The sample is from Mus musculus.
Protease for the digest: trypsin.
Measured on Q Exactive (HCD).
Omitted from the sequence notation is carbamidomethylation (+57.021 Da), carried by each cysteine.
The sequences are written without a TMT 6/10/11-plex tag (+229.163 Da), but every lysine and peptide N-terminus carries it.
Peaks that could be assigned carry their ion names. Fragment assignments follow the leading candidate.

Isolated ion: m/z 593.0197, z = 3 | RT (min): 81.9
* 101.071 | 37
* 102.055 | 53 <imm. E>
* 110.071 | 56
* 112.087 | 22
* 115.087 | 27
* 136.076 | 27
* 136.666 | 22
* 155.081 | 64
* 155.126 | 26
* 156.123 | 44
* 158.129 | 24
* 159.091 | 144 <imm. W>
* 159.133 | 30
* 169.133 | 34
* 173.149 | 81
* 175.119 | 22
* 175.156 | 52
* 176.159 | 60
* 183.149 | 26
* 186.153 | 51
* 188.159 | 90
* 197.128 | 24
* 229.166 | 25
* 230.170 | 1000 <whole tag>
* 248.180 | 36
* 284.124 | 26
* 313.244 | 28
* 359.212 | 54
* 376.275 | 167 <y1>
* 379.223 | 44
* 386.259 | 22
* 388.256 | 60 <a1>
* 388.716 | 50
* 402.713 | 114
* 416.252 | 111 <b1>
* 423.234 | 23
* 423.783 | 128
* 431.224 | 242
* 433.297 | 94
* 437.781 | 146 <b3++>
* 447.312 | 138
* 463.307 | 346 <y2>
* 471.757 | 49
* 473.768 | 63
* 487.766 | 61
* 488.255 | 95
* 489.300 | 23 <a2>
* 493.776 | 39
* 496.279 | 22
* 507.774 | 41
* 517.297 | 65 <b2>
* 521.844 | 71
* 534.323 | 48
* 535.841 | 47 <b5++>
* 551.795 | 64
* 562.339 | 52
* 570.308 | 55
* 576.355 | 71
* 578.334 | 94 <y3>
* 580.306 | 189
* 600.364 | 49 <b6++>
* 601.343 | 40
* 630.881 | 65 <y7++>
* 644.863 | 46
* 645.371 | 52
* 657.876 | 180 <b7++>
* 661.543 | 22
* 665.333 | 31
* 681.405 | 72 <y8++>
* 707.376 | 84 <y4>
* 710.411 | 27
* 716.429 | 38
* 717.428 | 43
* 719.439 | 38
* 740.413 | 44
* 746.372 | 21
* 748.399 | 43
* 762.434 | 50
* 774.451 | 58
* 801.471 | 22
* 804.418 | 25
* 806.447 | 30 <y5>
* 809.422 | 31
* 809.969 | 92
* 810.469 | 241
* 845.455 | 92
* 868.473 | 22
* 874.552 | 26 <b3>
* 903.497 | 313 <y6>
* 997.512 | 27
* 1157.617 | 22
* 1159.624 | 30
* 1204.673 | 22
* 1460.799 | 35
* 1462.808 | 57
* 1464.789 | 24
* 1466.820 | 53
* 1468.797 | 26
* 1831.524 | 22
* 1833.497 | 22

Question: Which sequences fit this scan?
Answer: WTKPVEDSK [confident]

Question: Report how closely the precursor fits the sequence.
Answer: Since the calculated m/z is 593.0203, the error works out to -1.0 ppm.